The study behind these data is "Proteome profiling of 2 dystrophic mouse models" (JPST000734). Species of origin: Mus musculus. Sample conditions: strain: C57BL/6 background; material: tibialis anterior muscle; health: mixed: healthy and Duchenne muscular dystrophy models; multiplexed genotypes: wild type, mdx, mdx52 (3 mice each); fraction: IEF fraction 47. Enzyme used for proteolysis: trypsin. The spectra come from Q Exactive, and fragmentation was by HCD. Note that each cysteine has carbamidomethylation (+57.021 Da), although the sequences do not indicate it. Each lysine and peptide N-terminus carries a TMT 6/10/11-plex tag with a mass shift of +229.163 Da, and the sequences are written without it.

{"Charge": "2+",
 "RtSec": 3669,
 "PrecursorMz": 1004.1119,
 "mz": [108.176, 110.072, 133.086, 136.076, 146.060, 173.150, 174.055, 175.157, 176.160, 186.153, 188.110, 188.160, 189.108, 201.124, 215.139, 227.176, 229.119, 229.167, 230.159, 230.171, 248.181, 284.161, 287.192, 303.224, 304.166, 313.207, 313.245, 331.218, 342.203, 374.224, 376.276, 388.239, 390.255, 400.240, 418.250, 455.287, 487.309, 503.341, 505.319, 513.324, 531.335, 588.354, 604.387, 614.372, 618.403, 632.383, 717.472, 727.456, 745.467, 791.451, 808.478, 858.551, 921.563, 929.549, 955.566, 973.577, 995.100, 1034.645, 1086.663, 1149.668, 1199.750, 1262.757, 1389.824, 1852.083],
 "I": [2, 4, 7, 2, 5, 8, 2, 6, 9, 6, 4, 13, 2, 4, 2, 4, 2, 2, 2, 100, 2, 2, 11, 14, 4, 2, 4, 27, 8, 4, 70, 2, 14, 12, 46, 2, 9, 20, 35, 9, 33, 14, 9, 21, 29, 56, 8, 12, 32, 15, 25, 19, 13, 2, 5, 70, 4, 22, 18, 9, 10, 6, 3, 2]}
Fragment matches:
376.28  y(1) +K
505.32  y(2) +E
618.40  y(3) +L
808.48  y(4) +W(kyn)
921.56  y(5) +I
1034.65  y(6) +L
1149.67  y(7) +D
1262.76  y(8) +L
331.22  b(1) +T
418.25  b(2) +S
531.34  b(3) +L
632.38  b(4) +T
745.47  b(5) +L
858.55  b(6) +L
973.58  b(7) +D
1086.66  b(8) +L
1199.75  b(9) +I
1389.82  b(10) +W(kyn)
487.31  y(2)-H2O
791.45  y(4)-NH3
400.24  b(2)-H2O
513.32  b(3)-H2O
614.37  b(4)-H2O
727.46  b(5)-H2O
955.57  b(7)-H2O
303.22  a(1)
390.26  a(2)
503.34  a(3)
604.39  a(4)
717.47  a(5)
995.10  prec-H2O 2+
201.12  internal SL
215.14  internal LT
227.18  internal LL
229.12  internal LD
304.17  internal IW(kyn)
342.20  internal LLD
455.29  internal LLDL
230.17  cleaved tag
Best candidate: TSLTLLDLIW(kyn)LEK, probable
PTMs: oxidation to kynurenine on W10
Monoisotopic mass: 2006.2069 Da
Precursor error: +1.2 ppm